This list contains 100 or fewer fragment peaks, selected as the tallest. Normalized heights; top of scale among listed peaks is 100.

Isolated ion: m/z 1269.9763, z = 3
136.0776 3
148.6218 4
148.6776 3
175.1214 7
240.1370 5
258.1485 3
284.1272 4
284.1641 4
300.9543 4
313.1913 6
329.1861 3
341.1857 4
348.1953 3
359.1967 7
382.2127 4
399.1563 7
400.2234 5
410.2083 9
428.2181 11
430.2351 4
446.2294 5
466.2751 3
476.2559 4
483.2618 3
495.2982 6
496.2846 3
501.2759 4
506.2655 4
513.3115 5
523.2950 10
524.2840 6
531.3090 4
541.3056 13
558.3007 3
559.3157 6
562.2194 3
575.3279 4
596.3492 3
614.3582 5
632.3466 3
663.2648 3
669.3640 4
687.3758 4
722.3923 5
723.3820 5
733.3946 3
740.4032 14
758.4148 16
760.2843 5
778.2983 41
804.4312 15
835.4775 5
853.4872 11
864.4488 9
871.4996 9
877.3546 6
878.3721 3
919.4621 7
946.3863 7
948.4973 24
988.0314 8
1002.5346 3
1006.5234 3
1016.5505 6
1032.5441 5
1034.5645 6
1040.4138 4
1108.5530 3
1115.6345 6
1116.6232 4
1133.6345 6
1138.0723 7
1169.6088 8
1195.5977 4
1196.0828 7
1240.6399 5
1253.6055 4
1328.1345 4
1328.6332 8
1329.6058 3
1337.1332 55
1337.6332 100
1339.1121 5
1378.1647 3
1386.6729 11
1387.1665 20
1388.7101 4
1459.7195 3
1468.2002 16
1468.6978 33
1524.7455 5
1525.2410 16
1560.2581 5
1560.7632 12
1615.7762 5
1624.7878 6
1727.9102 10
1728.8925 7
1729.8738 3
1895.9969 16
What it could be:
- GSITSIQAIYVPADDYTDPAPATAFAHLDATTNLER at M+2, probability 0.99
Molecular formula: C168H257N43O58 | Calculated mass: 3804.8483 Da | Explained intensity: 71% | Measured neutral mass: 3806.907 Da (M+2 peak) | Order not shown by the fragments: G1-I3, P12-D15, Y16-D18, P19-A20, P21-F25, T32-E35
Peak labels: 136.0776 -> imm Y, 175.1214 -> y1, 240.1370 -> b3-H2O, 258.1485 -> b3, 284.1272 -> int(PAD), 313.1913 -> int(IQA), 329.1861 -> int(SIQ), 341.1857 -> b4-H2O, 348.1953 -> int(AIY), 359.1967 -> b4, 399.1563 -> int(PADD), 400.2234 -> y3-NH3, 428.2181 -> b5-H2O, 430.2351 -> int(TSIQ), 446.2294 -> b5, 476.2559 -> int(QAIY), 541.3056 -> b6-H2O, 559.3157 -> b6, 562.2194 -> int(PADDY), 632.3466 -> y5, 669.3640 -> b7-H2O, 687.3758 -> b7, 733.3946 -> y6, 740.4032 -> b8-H2O, 758.4148 -> b8, 804.4312 -> y7, 853.4872 -> b9-H2O, 864.4488 -> y16++, 871.4996 -> b9, 919.4621 -> y8, 948.4973 -> y18++, 1016.5505 -> b10-H2O, 1032.5441 -> y9, 1034.5645 -> b10, 1115.6345 -> b11-H2O, 1133.6345 -> b11, 1138.0723 -> y21++, 1169.6088 -> y10, 1240.6399 -> y11, 1328.1345 -> y25-H2O++, 1328.6332 -> y25-NH3++, 1337.1332 -> y25++, 1337.6332 -> y25++ 13C, 1378.1647 -> y26-NH3++, 1386.6729 -> y26++, 1387.1665 -> y26++ 13C, 1468.2002 -> y27++, 1468.6978 -> y27++ 13C, 1524.7455 -> y28++, 1525.2410 -> y28++ 13C, 1560.2581 -> y29++, 1560.7632 -> y29++ 13C, 1615.7762 -> y30-NH3++, 1727.9102 -> y16, 1895.9969 -> y18

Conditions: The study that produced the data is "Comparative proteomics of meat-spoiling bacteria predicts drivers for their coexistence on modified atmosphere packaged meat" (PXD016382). Sample conditions: material: bacterial cells; medium: meat simulation medium; time: exponential growth phase. Digestion protease: trypsin. Acquisition: HCD on Q Exactive HF-X.